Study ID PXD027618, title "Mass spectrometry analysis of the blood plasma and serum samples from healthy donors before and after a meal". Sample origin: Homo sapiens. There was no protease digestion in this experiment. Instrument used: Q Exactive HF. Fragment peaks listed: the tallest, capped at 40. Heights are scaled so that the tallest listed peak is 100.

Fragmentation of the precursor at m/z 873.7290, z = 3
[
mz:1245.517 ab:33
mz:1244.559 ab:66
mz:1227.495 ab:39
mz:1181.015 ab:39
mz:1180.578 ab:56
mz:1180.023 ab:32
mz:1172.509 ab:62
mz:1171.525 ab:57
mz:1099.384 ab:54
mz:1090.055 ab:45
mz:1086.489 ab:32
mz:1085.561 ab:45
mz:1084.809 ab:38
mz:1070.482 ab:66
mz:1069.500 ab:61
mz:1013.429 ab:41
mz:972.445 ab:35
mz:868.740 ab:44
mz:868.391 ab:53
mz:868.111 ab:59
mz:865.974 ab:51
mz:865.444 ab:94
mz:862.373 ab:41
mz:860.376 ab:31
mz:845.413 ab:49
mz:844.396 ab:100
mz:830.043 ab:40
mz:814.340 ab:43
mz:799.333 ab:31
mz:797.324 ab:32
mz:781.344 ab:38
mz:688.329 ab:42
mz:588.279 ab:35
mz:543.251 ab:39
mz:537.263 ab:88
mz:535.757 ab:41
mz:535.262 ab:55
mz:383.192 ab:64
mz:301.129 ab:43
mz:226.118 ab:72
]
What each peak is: 814.340 y7 | 588.279 b10++ | 688.329 b12++ +SL | 1180.023 b21++ | 797.324 y7-NH3 | 1227.495 y11-NH3 | 226.118 b2-NH3 | 1244.559 b11-H2O | 1070.482 b19-H2O++ | 1171.525 b21-NH3++
Possible identities: {"NKKDDTKETDSLSDEVTHNSNQN": "toss-up, 60%", "none of these": "toss-up, 40%"}